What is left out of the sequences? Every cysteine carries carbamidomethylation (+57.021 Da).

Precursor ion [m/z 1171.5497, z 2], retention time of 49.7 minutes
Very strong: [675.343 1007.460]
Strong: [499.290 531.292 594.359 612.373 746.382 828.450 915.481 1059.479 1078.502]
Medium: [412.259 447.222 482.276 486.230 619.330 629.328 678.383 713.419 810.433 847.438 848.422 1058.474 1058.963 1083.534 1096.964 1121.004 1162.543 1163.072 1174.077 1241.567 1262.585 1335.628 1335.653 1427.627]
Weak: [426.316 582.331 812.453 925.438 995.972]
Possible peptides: no reliable match
Precursor neutral mass: 2341.085 Da

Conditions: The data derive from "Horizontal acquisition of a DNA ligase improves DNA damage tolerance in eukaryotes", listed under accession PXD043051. The sample was prepared from Adineta vaga. Sample conditions: material: whole animal soluble protein extract. The enzyme used for digestion was trypsin. Mass spectrometer used: timsTOF Pro.